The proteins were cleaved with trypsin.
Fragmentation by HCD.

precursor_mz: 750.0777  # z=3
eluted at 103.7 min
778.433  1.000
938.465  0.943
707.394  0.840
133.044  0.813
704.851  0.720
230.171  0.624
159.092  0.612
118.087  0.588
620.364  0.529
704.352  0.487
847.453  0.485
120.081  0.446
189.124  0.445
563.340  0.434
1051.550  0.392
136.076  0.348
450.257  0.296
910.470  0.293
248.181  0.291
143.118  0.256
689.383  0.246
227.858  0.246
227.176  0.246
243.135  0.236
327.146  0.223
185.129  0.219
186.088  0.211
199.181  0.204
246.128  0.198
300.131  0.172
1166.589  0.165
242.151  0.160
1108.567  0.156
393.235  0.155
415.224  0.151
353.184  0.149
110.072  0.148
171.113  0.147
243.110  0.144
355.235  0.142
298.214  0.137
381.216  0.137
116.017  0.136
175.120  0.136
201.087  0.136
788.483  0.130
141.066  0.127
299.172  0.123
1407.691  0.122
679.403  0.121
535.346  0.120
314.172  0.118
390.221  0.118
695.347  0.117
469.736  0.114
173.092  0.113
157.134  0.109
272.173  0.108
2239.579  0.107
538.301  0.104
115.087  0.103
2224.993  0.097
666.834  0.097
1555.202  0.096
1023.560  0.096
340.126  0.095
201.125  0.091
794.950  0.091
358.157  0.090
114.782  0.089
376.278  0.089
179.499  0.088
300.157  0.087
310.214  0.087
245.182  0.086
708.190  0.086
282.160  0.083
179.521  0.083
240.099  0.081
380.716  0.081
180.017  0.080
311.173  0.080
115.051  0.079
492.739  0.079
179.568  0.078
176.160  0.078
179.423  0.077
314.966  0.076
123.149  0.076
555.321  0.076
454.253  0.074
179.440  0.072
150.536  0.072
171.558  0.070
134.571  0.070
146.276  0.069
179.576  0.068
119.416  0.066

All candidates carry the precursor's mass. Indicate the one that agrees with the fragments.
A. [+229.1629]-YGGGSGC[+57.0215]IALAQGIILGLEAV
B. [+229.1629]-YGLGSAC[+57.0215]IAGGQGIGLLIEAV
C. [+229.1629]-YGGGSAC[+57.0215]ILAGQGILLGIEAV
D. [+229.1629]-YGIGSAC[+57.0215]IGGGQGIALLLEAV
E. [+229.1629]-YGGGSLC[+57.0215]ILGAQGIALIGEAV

Choose D, [+229.1629]-YGIGSAC[+57.0215]IGGGQGIALLLEAV.

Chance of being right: 0.99
Peak annotations:
m/z 118.09: y1
m/z 133.04: immonium C(cam)
m/z 136.08: immonium Y
m/z 171.11: y2-H2O
m/z 189.12: y2
m/z 230.17: tag ion
m/z 242.15: int. GIA
m/z 243.11: int. GGQ
m/z 298.21: int. IAL
m/z 299.17: int. QGI
m/z 300.13: int. GGGQ
m/z 300.16: y3-H2O
m/z 314.17: int. LEA
m/z 355.24: int. GIAL
m/z 393.24: b1
m/z 450.26: b2
m/z 535.35: a3
m/z 563.34: b3
m/z 620.36: b4
m/z 679.40: a5
m/z 689.38: b5-H2O
m/z 707.39: b5
m/z 778.43: b6
m/z 910.47: a7
m/z 938.47: b7
m/z 1051.55: b8
m/z 1108.57: b9
m/z 1407.69: b13